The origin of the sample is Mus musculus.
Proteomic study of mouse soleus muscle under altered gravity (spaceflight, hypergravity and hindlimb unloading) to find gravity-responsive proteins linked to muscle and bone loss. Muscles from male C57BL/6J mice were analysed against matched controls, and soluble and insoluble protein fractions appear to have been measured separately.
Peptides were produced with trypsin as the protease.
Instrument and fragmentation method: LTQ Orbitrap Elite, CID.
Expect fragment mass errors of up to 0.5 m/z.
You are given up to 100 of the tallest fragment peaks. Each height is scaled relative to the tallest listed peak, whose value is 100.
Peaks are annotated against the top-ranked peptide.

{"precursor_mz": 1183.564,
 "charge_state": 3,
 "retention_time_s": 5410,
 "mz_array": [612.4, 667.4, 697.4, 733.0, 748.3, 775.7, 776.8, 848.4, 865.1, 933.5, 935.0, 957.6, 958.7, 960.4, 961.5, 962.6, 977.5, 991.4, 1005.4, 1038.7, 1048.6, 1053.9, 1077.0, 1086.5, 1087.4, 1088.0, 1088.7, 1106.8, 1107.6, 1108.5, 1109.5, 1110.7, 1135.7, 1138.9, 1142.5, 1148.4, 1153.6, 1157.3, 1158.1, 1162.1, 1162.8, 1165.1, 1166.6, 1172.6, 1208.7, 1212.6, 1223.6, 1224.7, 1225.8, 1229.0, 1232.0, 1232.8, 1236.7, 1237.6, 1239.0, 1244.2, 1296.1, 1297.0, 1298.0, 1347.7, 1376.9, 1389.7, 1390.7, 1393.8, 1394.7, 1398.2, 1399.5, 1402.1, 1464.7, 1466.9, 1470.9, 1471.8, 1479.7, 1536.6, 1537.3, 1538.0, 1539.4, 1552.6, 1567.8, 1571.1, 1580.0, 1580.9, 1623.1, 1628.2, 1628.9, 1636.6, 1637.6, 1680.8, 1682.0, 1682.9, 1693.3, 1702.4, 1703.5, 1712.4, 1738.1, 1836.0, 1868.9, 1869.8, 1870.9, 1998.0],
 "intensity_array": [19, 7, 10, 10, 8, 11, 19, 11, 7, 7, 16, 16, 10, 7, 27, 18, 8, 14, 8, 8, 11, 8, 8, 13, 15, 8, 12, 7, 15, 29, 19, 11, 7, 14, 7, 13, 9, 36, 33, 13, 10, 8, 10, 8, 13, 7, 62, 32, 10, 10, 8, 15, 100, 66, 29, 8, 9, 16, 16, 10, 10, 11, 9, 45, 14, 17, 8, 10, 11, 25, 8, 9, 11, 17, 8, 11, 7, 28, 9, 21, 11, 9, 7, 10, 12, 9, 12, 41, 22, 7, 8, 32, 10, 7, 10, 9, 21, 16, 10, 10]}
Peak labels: 957.6 y8 | 1086.5 y9 | 1223.6 y10 | 612.4 y10^2 | 1393.8 y12 | 697.4 y12^2 | 1464.7 y13 | 733.0 y13^2 | 1157.3 y21^2 | 848.4 b6 | 961.5 b7 | 1236.7 b9 | 667.4 b10^2 | 1567.8 b12 | 1998.0 b16 | 1232.0 b21^2 | 1297.0 b22^2 | 1536.6 b26^2 | 1580.0 b27^2 | 933.5 a7 | 935.0 y17^2 or b15^2 | 1108.5 b8 or y20^2 | 1680.8 y15 or b13 | 1868.9 y17 or b15 | 958.7 y8 iso1 | 962.6 b7 iso1 | 1224.7 y10 iso1 | 1237.6 b9 iso1 | 1394.7 y12 iso1
Putative peptide: FRC(cam)PE(cam)TLFQPSFIGMESAGIHETTYNSIMK (low, 40%); alternatively (cam)-FRC(cam)PETLFQPSFIGMESAGIHETTYNSIMK (very low, 30%)
These differ only in where the modification sits.